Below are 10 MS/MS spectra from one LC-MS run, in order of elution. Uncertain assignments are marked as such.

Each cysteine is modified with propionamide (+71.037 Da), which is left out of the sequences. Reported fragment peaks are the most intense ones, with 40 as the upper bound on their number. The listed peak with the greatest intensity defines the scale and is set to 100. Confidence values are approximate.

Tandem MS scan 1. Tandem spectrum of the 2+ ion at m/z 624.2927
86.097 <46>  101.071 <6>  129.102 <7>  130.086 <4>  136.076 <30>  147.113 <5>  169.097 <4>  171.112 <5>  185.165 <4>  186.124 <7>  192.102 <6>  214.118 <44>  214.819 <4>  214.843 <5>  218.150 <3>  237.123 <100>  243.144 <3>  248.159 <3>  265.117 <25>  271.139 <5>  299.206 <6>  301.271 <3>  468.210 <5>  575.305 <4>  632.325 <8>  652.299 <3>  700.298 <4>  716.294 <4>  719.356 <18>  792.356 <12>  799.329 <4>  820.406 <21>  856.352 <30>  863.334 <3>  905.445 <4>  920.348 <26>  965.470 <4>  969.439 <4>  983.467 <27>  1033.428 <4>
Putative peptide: TYYTSGPTETK 99%
Calculated monoisotopic mass: 1246.5717 Da
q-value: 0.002
Assignments:
86.097 <46>[n/a]  101.071 <6>[n/a]  129.102 <7>[y1-H2O]  130.086 <4>[y1-NH3]  136.076 <30>[immonium Y]  147.113 <5>[y1]  169.097 <4>[n/a]  171.112 <5>[n/a]  185.165 <4>[n/a]  186.124 <7>[n/a]  192.102 <6>[n/a]  214.118 <44>[n/a]  214.819 <4>[n/a]  214.843 <5>[n/a]  218.150 <3>[n/a]  237.123 <100>[a2]  243.144 <3>[n/a]  248.159 <3>[y2]  265.117 <25>[b2]  271.139 <5>[n/a]  299.206 <6>[n/a]  301.271 <3>[n/a]  468.210 <5>[n/a]  575.305 <4>[y5]  632.325 <8>[y6]  652.299 <3>[n/a]  700.298 <4>[n/a]  716.294 <4>[n/a]  719.356 <18>[y7]  792.356 <12>[n/a]  799.329 <4>[n/a]  820.406 <21>[y8]  856.352 <30>[n/a]  863.334 <3>[n/a]  905.445 <4>[n/a]  920.348 <26>[n/a]  965.470 <4>[y9-H2O]  969.439 <4>[n/a]  983.467 <27>[y9]  1033.428 <4>[n/a]

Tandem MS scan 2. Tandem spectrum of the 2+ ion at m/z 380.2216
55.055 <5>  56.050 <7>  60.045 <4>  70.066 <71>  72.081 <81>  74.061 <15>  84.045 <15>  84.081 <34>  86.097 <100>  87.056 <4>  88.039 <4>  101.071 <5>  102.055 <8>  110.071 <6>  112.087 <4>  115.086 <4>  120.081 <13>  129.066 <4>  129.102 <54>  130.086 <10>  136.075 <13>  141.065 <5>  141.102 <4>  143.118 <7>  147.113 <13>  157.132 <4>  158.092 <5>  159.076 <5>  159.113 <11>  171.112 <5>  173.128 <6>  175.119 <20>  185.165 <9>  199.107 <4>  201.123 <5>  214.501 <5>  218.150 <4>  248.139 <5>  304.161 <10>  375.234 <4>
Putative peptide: unassigned

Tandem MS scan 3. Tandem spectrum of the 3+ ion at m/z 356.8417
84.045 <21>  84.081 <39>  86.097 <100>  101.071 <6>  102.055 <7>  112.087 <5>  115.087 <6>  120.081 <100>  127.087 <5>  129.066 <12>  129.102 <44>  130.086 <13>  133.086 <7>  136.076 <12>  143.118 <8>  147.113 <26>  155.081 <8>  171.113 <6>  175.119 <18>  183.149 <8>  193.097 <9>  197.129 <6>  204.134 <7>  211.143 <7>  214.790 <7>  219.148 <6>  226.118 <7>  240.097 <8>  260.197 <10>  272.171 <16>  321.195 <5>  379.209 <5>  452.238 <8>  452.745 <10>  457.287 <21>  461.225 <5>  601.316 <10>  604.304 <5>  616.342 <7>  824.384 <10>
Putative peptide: FPGYDREGK 90%
Calculated monoisotopic mass: 1067.5036 Da
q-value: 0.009
Assignments:
84.045 <21>[immonium E-H2O]  84.081 <39>[immonium K-NH3]  86.097 <100>[n/a]  101.071 <6>[n/a]  102.055 <7>[immonium E]  112.087 <5>[immonium R-NH3]  115.087 <6>[n/a]  120.081 <100>[immonium F]  127.087 <5>[n/a]  129.066 <12>[n/a]  129.102 <44>[y1-H2O]  130.086 <13>[y1-NH3]  133.086 <7>[n/a]  136.076 <12>[immonium Y]  143.118 <8>[n/a]  147.113 <26>[y1]  155.081 <8>[n/a]  171.113 <6>[n/a]  175.119 <18>[n/a]  183.149 <8>[n/a]  193.097 <9>[n/a]  197.129 <6>[n/a]  204.134 <7>[y2]  211.143 <7>[n/a]  214.790 <7>[n/a]  219.148 <6>[n/a]  226.118 <7>[n/a]  240.097 <8>[n/a]  260.197 <10>[n/a]  272.171 <16>[n/a]  321.195 <5>[n/a]  379.209 <5>[n/a]  452.238 <8>[n/a]  452.745 <10>[n/a]  457.287 <21>[n/a]  461.225 <5>[y8++]  601.316 <10>[n/a]  604.304 <5>[y5]  616.342 <7>[n/a]  824.384 <10>[y7]

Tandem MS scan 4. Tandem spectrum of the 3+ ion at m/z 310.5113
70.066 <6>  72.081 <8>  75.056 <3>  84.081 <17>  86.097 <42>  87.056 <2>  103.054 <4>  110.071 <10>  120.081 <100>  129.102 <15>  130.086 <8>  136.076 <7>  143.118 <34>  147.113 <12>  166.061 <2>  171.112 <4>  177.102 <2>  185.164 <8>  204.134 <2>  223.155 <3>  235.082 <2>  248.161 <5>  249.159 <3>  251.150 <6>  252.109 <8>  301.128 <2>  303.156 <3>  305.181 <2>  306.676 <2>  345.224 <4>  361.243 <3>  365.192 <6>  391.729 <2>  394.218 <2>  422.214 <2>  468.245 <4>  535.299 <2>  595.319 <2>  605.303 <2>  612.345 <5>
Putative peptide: none found

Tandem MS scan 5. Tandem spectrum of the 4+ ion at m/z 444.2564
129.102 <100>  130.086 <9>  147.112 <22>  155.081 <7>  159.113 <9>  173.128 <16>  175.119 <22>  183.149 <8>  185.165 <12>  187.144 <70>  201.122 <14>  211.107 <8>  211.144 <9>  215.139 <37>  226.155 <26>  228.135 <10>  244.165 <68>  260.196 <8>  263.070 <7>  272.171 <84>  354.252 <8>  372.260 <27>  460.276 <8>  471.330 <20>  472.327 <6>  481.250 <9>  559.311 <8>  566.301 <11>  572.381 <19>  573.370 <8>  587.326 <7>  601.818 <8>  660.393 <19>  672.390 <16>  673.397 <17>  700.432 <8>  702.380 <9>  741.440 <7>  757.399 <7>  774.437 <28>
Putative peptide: M(ox)DKFGRPLLGATVKPK 99%
Calculated monoisotopic mass: 1772.9971 Da
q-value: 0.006
Assignments:
129.102 <100>[y1-H2O]  130.086 <9>[y1-NH3]  147.112 <22>[y1]  155.081 <7>[n/a]  159.113 <9>[n/a]  173.128 <16>[n/a]  175.119 <22>[n/a]  183.149 <8>[n/a]  185.165 <12>[n/a]  187.144 <70>[n/a]  201.122 <14>[n/a]  211.107 <8>[n/a]  211.144 <9>[n/a]  215.139 <37>[y6+++]  226.155 <26>[y2-H2O]  228.135 <10>[n/a]  244.165 <68>[y2]  260.196 <8>[n/a]  263.070 <7>[b2]  272.171 <84>[n/a]  354.252 <8>[y3-H2O]  372.260 <27>[y3]  460.276 <8>[n/a]  471.330 <20>[y4]  472.327 <6>[n/a]  481.250 <9>[b8++]  559.311 <8>[n/a]  566.301 <11>[b10++]  572.381 <19>[y5]  573.370 <8>[n/a]  587.326 <7>[n/a]  601.818 <8>[b11++]  660.393 <19>[n/a]  672.390 <16>[n/a]  673.397 <17>[n/a]  700.432 <8>[y7]  702.380 <9>[n/a]  741.440 <7>[n/a]  757.399 <7>[n/a]  774.437 <28>[n/a]

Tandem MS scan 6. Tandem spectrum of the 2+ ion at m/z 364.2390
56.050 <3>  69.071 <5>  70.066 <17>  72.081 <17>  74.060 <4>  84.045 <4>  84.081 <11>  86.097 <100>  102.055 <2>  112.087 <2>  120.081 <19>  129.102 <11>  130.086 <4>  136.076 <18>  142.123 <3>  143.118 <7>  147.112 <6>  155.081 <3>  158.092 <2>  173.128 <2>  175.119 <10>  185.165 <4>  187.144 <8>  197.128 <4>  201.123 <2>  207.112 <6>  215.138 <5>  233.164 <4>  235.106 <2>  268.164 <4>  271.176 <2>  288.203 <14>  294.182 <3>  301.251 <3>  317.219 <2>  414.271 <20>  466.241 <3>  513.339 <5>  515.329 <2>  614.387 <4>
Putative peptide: ITVPGLK 90%
Calculated monoisotopic mass: 726.4640 Da
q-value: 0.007
Assignments:
56.050 <3>[n/a]  69.071 <5>[n/a]  70.066 <17>[immonium P]  72.081 <17>[immonium V]  74.060 <4>[immonium T]  84.045 <4>[n/a]  84.081 <11>[immonium K-NH3]  86.097 <100>[immonium L/I]  102.055 <2>[n/a]  112.087 <2>[n/a]  120.081 <19>[n/a]  129.102 <11>[y1-H2O]  130.086 <4>[y1-NH3]  136.076 <18>[n/a]  142.123 <3>[n/a]  143.118 <7>[n/a]  147.112 <6>[y1]  155.081 <3>[internal PG]  158.092 <2>[n/a]  173.128 <2>[internal TV-CO]  175.119 <10>[n/a]  185.165 <4>[n/a]  187.144 <8>[a2]  197.128 <4>[b2-H2O]  201.123 <2>[internal TV]  207.112 <6>[n/a]  215.138 <5>[b2]  233.164 <4>[n/a]  235.106 <2>[n/a]  268.164 <4>[internal PGL]  271.176 <2>[n/a]  288.203 <14>[n/a]  294.182 <3>[n/a]  301.251 <3>[n/a]  317.219 <2>[y3]  414.271 <20>[y4]  466.241 <3>[n/a]  513.339 <5>[y5]  515.329 <2>[n/a]  614.387 <4>[y6]

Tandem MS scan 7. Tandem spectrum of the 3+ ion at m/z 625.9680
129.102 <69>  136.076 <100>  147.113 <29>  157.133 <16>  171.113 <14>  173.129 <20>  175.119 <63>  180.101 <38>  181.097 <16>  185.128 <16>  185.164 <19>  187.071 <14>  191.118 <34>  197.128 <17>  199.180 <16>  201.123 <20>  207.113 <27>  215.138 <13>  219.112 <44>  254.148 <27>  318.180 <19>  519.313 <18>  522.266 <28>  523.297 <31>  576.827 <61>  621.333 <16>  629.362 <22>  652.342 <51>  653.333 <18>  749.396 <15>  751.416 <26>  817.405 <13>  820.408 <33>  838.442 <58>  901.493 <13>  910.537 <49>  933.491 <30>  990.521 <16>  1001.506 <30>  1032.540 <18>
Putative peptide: M(ox)PNSISSAAYSVEYGKR 90%
Calculated monoisotopic mass: 1874.8833 Da
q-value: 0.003
Assignments:
129.102 <69>[n/a]  136.076 <100>[immonium Y]  147.113 <29>[n/a]  157.133 <16>[n/a]  171.113 <14>[n/a]  173.129 <20>[n/a]  175.119 <63>[y1]  180.101 <38>[n/a]  181.097 <16>[b2-CH4SO]  185.128 <16>[n/a]  185.164 <19>[n/a]  187.071 <14>[n/a]  191.118 <34>[n/a]  197.128 <17>[n/a]  199.180 <16>[n/a]  201.123 <20>[n/a]  207.113 <27>[n/a]  215.138 <13>[n/a]  219.112 <44>[n/a]  254.148 <27>[n/a]  318.180 <19>[n/a]  519.313 <18>[n/a]  522.266 <28>[n/a]  523.297 <31>[y4]  576.827 <61>[n/a]  621.333 <16>[n/a]  629.362 <22>[n/a]  652.342 <51>[y5]  653.333 <18>[n/a]  749.396 <15>[n/a]  751.416 <26>[y6]  817.405 <13>[n/a]  820.408 <33>[n/a]  838.442 <58>[y7]  901.493 <13>[n/a]  910.537 <49>[n/a]  933.491 <30>[n/a]  990.521 <16>[n/a]  1001.506 <30>[y8]  1032.540 <18>[n/a]

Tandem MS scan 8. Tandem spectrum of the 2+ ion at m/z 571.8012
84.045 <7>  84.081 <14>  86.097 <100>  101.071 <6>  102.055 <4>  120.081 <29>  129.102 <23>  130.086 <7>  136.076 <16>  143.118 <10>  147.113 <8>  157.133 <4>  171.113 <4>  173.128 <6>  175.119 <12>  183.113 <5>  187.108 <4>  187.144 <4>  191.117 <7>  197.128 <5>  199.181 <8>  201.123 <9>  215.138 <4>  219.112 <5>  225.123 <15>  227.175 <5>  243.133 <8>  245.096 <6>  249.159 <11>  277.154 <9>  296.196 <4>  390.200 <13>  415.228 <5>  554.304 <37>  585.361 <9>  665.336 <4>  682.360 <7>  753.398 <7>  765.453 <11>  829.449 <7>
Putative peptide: unassigned

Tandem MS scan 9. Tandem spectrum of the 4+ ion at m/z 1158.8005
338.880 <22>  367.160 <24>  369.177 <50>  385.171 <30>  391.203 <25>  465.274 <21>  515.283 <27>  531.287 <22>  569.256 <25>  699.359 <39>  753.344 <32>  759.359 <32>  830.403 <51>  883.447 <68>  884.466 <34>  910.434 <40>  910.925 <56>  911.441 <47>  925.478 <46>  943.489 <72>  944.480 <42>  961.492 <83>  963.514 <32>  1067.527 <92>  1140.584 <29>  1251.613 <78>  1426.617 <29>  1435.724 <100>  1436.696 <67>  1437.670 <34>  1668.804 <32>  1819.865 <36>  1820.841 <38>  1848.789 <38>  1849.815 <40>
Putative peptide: no peptide assigned

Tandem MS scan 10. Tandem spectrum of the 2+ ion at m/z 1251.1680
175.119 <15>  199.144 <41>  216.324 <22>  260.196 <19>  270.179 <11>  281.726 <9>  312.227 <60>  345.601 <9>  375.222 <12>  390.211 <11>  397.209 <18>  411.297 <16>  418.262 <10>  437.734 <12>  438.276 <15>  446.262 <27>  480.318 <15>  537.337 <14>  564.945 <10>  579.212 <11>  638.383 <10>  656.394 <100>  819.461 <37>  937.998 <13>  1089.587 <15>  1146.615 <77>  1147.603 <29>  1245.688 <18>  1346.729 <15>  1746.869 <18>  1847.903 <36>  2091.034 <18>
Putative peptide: VVLVGSVTGNDNTVGGGGVYPIADLK 99%
Calculated monoisotopic mass: 2500.3173 Da
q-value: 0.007
Assignments:
175.119 <15>[n/a]  199.144 <41>[b2]  216.324 <22>[n/a]  260.196 <19>[y2]  270.179 <11>[internal LVG]  281.726 <9>[n/a]  312.227 <60>[b3]  345.601 <9>[n/a]  375.222 <12>[y3]  390.211 <11>[n/a]  397.209 <18>[internal PIAD]  411.297 <16>[b4]  418.262 <10>[n/a]  437.734 <12>[n/a]  438.276 <15>[n/a]  446.262 <27>[y4]  480.318 <15>[n/a]  537.337 <14>[b6-H2O]  564.945 <10>[n/a]  579.212 <11>[n/a]  638.383 <10>[y6-H2O]  656.394 <100>[y6]  819.461 <37>[y7]  937.998 <13>[n/a]  1089.587 <15>[y11]  1146.615 <77>[y12]  1147.603 <29>[n/a]  1245.688 <18>[y13]  1346.729 <15>[y14]  1746.869 <18>[y18]  1847.903 <36>[y19]  2091.034 <18>[y22]

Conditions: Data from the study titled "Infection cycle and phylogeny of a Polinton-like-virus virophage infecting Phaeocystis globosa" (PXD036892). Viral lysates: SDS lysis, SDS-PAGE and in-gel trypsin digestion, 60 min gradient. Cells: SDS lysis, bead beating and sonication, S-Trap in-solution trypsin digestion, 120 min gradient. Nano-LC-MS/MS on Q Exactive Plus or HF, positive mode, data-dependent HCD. Sample conditions: method: Q Exactive HF. Protease used: trypsin. Dissociation method: HCD.